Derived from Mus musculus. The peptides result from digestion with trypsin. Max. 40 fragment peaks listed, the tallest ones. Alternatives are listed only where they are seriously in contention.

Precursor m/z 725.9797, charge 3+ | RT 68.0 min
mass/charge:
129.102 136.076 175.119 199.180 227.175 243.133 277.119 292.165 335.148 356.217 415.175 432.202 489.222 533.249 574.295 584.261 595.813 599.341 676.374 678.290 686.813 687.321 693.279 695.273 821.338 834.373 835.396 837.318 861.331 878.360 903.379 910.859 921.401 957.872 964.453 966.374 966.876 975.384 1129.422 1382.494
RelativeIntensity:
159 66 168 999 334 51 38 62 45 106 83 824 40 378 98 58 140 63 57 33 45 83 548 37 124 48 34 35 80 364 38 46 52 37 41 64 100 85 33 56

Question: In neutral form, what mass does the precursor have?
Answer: The expression (m/z − 1.00728) × 3 evaluates to 2174.917 Da.

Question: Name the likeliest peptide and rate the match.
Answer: LIEFYKHESC[Trioxidation]GQC[Carbamidomethyl]TPC[Carbamidomethyl]R (confidence 0.90)

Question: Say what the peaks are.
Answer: y1 = 175.12, y2 = 335.15, y3 = 432.20, y4 = 533.25, y5 = 693.28, y6 = 821.34, y7 = 878.36, y11 = 1382.49, y13^2 = 837.32, y14^2 = 910.86, y15^2 = 975.38, b2 = 227.18, b3 = 356.22, b9^2 = 574.30, b15^2 = 921.40, y3-NH3 = 415.18, y7-NH3 = 861.33, y15-H2O^2 = 966.37, y15-NH3^2 = 966.88, a2 = 199.18, internal IE = 243.13, internal EF = 277.12, internal YK = 292.17, imm. Y = 136.08

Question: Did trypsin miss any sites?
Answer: The number of missed sites is 1: after K6.

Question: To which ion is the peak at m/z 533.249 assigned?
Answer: The ion observed at m/z 533.249 is y4. It represents the last 4 residues (TPCR), charge 1+.